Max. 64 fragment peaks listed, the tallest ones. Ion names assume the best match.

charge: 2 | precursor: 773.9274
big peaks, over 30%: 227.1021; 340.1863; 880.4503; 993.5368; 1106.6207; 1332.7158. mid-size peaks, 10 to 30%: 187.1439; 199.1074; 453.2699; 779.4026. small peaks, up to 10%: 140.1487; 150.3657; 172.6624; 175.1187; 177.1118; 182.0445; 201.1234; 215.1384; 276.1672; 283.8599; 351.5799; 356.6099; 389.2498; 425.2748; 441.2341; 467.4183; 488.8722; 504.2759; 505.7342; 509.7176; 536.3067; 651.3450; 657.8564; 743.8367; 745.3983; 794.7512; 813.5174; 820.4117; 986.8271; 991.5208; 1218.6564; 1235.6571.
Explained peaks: 175.1187: y1, 276.1672: y2, 389.2498: y3, 504.2759: y4, 651.3450: y5, 779.4026: y6, 880.4503: y7, 993.5368: y8, 1106.6207: y9, 1235.6571: y10, 1332.7158: y11, 215.1384: b2, 441.2341: b4, 657.8564: y11-H2O++, 536.3067: b5-H2O, 187.1439: a2, 199.1074: internal PE-CO, 227.1021: internal PE, 340.1863: internal LPE, 453.2699: internal LPEL
Matches:
* TLPELITQFDLTR, 99%
Chemical formula: C70H115N17O22 | Backbone bonds with an ion: 11 of 12 | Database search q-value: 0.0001 | Protein: Nondiscriminating glutamyl-tRNA synthetase EARS2, mitochondrial (Ears2, Q9CXJ1) | Residues: 326-338

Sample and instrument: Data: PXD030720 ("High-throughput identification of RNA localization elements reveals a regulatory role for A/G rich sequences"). The sample was obtained from Mus musculus. Sample details: material: RNA pull-down eluate from differentiated neuronal cell lysate; extract: desthiobiotinylated RNA affinity purification. Digestion enzyme: trypsin. The data come from Q Exactive HF. Charge deconvolution was applied to those fragments whose charge was readable.